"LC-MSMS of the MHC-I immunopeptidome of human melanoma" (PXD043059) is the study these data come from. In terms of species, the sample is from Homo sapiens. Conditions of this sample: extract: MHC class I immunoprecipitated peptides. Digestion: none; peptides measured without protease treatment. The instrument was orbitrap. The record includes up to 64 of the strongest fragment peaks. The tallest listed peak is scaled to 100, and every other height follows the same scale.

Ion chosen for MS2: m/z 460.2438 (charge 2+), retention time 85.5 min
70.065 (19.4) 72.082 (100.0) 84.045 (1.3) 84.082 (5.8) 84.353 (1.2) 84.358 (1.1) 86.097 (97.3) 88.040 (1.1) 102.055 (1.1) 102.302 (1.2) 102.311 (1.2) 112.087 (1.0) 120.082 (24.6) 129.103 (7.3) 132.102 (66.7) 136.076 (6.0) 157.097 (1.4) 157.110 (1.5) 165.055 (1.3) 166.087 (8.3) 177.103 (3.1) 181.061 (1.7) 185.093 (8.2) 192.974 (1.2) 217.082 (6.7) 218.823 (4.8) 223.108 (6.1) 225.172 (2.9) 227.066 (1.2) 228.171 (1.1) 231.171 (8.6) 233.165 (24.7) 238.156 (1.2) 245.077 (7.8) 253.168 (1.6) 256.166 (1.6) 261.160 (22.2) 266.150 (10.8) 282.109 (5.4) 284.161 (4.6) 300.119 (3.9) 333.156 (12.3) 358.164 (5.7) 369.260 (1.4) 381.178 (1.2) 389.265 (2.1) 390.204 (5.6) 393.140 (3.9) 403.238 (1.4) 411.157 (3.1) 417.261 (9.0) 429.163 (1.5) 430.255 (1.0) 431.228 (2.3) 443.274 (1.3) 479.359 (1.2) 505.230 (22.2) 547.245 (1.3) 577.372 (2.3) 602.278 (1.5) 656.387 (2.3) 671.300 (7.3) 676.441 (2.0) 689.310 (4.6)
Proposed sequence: FLEDPSVL (high)
Molecular formula: C43H66N8O14
Calculated mass: 918.4698 Da
Precursor error: +3.5 ppm
Intensity explained: 81%
Protein match: Lamina-associated polypeptide 2, isoform alpha (TMPO, P42166)
Position in protein: 4-11
Organism: Homo sapiens
Stretches of unproven order: F1-L2
Assignments: 70.065 (Imm-P), 72.082 (Imm-V), 84.045 (Imm-E-18), 86.097 (Imm-L/I), 88.040 (Imm-D), 102.055 (Imm-E), 120.082 (Imm-F), 132.102 (y1), 157.097 (int(PS-28)), 185.093 (int(PS)), 217.082 (int(ED-28)), 227.066 (int(ED-18)), 231.171 (y2), 233.165 (a2), 245.077 (int(ED)), 261.160 (b2), 266.150 (int(PSV-18)), 282.109 (int(DPS-18)), 284.161 (int(PSV)), 300.119 (int(DPS)), 358.164 (int(LED)), 390.204 (b3), 429.163 (int(EDPS)), 505.230 (b4), 602.278 (b5), 671.300 (b6-18), 689.310 (b6)